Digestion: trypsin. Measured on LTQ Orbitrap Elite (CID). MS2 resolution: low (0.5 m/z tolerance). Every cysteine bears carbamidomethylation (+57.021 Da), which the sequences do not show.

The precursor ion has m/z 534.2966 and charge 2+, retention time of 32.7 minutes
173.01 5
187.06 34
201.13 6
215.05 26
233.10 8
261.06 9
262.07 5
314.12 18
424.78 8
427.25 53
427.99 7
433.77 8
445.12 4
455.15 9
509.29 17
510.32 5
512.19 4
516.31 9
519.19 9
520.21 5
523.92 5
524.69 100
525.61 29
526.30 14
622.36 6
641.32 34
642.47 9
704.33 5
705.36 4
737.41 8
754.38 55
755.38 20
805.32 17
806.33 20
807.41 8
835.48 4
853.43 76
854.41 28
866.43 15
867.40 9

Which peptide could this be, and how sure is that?
TIVIDAGHGGK
Reliability: 0.99

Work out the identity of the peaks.
187.06 a2
215.05 b2
261.06 y3
314.12 b3
427.25 b4
455.15 y5
509.29 y6-NH3
510.32 y6-NH3 isotope
526.30 y6
641.32 y7
642.47 y7 isotope
737.41 y8-NH3
754.38 y8
755.38 y8 isotope
835.48 y9-H2O
853.43 y9
854.41 y9 isotope

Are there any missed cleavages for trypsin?
Zero.

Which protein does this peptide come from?
N-acetylmuramoyl-L-alanine amidase (HNR31_000367, A0A7V9Z456), residues 301 to 311.

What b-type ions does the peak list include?
b2, b3 and b4.